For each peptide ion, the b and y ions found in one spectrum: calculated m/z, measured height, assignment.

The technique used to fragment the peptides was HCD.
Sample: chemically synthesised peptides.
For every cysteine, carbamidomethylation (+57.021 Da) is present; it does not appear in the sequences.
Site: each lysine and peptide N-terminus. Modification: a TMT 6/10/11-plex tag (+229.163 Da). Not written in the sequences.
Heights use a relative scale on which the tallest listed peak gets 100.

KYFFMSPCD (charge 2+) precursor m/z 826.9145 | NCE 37
134.045 1 y1
294.075 80 y2
391.128 92 y3
478.160 13 y4
522.818 100 b4++
587.428 40 b1
588.338 67 b5++
631.854 44 b6++
680.380 2 b7++
750.491 22 b2
760.396 2 b8++
897.560 31 b3
1044.628 39 b4
1175.669 18 b5
1262.701 11 b6

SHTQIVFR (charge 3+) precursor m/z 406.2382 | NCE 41
175.119 100 y1
227.634 27 b2++
278.158 12 b3++
317.202 64 b1
322.187 28 y2
342.187 3 b4++
421.256 38 y3
454.261 39 b2
534.340 30 y4
555.309 9 b3
662.398 10 y5
683.367 3 b4
763.446 4 y6

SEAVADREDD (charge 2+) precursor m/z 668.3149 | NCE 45
134.045 11 y1
249.072 10 y2
317.202 21 b1
446.245 56 b2
479.761 14 b7++
517.282 100 b3
534.215 51 y4
601.796 12 b9++
616.350 62 b4
687.387 22 b5
720.279 7 y6
802.414 33 b6
890.385 16 y8
1019.428 5 y9

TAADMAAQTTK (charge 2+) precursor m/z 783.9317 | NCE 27
331.218 26 b1
376.276 43 y1
402.255 28 b2
473.292 22 b3
477.323 26 y2
578.371 35 y3
588.319 100 b4
706.430 24 y4
719.360 21 b5
777.467 43 y5
790.397 47 b6
848.504 27 y6
861.434 20 b7
979.544 67 y7
989.492 27 b8
1094.571 22 y8
1165.608 18 y9
1236.646 16 y10

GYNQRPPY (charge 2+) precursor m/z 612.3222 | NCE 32
182.081 5 y1
279.134 24 y2
376.187 100 y3
424.732 74 b5++
450.255 4 b2
473.259 3 b6++
521.785 4 b7++
532.288 4 y4
564.298 16 b3
660.346 4 y5
692.357 21 b4
774.389 4 y6
848.458 29 b5

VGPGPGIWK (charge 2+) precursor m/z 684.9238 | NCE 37
329.239 83 b1
376.276 53 y1
386.260 57 b2
415.260 10 y5++
443.771 1 y6++
483.313 4 b3
492.297 8 y7++
520.808 11 y8++
540.334 27 b4
562.355 86 y2
675.439 14 y3
694.409 19 b6
732.461 12 y4
807.493 28 b7
829.513 52 y5
886.535 33 y6
983.588 49 y7
993.572 15 b8
1040.609 100 y8